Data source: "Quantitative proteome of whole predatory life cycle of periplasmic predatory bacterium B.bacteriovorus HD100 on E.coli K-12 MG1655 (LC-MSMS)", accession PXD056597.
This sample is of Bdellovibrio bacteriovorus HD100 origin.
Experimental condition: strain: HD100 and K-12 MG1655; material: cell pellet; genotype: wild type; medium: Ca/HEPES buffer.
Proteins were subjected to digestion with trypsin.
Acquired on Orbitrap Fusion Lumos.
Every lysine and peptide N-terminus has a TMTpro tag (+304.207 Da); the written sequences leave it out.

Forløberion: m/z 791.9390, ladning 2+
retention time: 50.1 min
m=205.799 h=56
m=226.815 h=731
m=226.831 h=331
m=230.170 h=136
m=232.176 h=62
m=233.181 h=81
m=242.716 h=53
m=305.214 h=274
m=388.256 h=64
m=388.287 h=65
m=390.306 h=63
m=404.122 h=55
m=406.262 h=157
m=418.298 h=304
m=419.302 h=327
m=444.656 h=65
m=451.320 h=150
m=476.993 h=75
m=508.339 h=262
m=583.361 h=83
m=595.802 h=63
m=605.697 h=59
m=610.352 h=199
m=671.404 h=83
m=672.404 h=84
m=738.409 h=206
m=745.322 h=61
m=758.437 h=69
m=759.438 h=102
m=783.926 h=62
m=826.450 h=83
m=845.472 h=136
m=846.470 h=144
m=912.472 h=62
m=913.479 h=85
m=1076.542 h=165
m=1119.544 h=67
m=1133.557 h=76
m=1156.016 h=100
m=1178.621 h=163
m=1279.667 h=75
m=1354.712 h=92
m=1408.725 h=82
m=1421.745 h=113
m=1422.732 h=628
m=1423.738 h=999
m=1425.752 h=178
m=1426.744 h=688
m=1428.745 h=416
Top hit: TGFQSSYGK, probability 99%
Calculated monoisotopic mass: 1581.8648 Da | Precursor error: -0.9 ppm | Explained intensity: 20% | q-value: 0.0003 | Source protein: Phosphoglycerol transferase (Bd1670, Q6MMG1) | Protein positions: 364-372 | Stretches of unproven order: G2-F3
Explained peaks: 451.320 [y1]; 508.339 [y2]; 671.404 [y3]; 758.437 [y4]; 845.472 [y5]; 406.262 [b1]; 610.352 [b3]; 738.409 [b4]; 912.472 [b6]; 305.214 [intact tag]; 846.470 [y5 isotope]